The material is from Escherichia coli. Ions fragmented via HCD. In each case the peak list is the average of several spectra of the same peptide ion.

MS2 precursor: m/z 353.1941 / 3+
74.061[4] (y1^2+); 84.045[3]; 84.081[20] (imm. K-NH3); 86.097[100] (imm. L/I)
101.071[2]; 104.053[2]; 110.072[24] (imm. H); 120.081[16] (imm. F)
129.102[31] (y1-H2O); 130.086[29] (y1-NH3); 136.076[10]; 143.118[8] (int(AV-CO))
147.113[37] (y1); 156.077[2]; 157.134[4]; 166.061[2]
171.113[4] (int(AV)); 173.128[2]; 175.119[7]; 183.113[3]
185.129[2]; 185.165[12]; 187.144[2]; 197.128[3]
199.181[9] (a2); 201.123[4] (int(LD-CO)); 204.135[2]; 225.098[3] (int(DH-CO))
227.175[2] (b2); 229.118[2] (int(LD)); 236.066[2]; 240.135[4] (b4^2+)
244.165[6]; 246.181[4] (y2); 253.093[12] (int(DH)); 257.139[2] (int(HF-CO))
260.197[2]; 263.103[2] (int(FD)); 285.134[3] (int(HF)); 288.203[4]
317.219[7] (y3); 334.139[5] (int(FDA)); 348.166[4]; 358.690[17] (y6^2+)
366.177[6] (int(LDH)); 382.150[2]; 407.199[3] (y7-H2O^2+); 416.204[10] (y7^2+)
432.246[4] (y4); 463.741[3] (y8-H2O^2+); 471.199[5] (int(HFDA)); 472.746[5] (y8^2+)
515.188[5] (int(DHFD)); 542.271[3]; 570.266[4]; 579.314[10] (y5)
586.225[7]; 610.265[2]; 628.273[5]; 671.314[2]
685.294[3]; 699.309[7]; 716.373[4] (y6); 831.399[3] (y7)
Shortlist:
  ILDHFDAVK (0.99)
Mods: none
Elemental formula: C49H76N12O14
Theoretical neutral mass: 1056.5604 Da
Cleavages seen: 8 of 8
From protein: Type I restriction enzyme EcoKI endonuclease subunit (hsdR, P08956)
Species: Escherichia coli
Order taken from the database: none